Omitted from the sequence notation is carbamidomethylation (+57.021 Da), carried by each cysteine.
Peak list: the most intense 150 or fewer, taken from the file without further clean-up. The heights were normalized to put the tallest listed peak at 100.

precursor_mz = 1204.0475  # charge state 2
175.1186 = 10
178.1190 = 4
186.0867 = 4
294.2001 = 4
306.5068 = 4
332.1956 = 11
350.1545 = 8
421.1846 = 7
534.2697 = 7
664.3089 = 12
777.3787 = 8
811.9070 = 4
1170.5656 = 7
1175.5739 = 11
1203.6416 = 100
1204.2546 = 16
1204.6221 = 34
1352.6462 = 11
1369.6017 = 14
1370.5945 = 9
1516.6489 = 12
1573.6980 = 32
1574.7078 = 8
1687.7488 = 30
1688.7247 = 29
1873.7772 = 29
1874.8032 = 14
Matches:
  IAFMAWNGFNFEDSICLSER, 0.90
Modifications: only the fixed ones | Monoisotopic mass: 2406.0773 Da | Explained intensity: 43% | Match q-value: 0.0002 | Protein: DNA-directed RNA polymerase subunit beta (rpoB, Q88QP2) | Organism: Pseudomonas putida | Order taken from the database: I1-F3, M4-A5, N10-S14, C16-E19
Marked peaks: 175.1186: y1; 664.3089: y5; 777.3787: y6; 1369.6017: y11; 1516.6489: y12; 1573.6980: y13; 1687.7488: y14; 1873.7772: y15; 332.1956: b3; 534.2697: b5; 350.1545: int(AFM); 1370.5945: y11 M+1; 1574.7078: y13 M+1

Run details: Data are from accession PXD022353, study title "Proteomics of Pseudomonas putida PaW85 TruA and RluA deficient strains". The sample was obtained from Pseudomonas putida KT2440. The sample: strain: PaW85 (KT2440 isogenic); material: whole cells; genotype: rluA deletion; medium: M9 glucose + casamino acids; time: mid-log phase. Protease: trypsin. Spectrometer: LTQ Orbitrap XL.